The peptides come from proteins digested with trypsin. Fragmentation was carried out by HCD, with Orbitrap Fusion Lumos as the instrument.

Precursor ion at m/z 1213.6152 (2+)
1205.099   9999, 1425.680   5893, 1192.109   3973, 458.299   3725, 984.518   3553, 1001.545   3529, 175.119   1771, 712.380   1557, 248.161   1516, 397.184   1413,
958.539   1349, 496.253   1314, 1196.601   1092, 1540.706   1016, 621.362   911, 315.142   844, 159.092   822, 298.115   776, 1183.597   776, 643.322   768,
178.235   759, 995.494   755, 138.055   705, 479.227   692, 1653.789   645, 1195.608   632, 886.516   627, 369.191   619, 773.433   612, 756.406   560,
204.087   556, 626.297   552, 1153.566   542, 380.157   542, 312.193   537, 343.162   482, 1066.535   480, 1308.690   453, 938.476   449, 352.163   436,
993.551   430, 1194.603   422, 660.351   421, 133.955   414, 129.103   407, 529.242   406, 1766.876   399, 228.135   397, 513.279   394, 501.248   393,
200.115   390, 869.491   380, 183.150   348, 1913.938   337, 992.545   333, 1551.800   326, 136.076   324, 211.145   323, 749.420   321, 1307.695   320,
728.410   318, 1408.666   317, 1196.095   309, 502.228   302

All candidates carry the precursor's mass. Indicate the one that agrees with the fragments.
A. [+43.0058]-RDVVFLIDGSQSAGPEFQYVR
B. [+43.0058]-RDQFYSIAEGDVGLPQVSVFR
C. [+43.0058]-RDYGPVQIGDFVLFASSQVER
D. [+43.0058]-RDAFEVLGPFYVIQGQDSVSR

Candidate A.

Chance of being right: 90%
Ion assignments: imm. Y = 136.076, y1+ = 175.119, b1+ = 200.115, b2-NH3+ = 298.115, b2+ = 315.142, b3-NH3+ = 397.184, b4-NH3+ = 496.253, internal PEFQ = 502.228, b4+ = 513.279, b5-NH3+ = 643.322, b5+ = 660.351, y5+ = 712.380, b6-NH3+ = 756.406, b6+ = 773.433, b7-NH3+ = 869.491, b7+ = 886.516, y7+ = 938.476, b8-NH3+ = 984.518, y8+ = 995.494, b8+ = 1001.545, y9+ = 1066.535, y10+ = 1153.566, precursor-NH3++ = 1205.099, y13+ = 1425.680, y14+ = 1540.706, y15+ = 1653.789, y16+ = 1766.876, y17+ = 1913.938